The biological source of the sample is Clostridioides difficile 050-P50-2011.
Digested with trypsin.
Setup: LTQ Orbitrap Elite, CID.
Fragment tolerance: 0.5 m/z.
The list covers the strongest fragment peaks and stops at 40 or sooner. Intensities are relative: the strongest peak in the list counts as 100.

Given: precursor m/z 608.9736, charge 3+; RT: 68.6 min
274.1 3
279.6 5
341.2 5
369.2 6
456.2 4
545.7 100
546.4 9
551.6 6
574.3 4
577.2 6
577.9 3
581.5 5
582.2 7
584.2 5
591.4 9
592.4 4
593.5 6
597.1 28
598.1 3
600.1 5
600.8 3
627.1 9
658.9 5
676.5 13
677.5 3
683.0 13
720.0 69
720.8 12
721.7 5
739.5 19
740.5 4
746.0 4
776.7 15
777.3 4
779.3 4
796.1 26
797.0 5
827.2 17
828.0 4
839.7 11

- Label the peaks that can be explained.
  627.1 -> y11^2+, 676.5 -> y12^2+, 720.0 -> y13^2+, 776.7 -> y14^2+, 827.2 -> y15^2+, 274.1 -> b3, 683.0 -> b13^2+, 839.7 -> b16^2+, 545.7 -> y15-H2O^3+, 369.2 -> b4-H2O, 456.2 -> b5-H2O

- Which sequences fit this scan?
  1. GDTLSVVSM(+15.99)VFDPEGKK: confident

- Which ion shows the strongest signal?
  At m/z 545.7 the ion is y15-H2O^3+, which denotes the last 15 residues (TLSVVSMVFDPEGKK), charge 3+ after loss of water.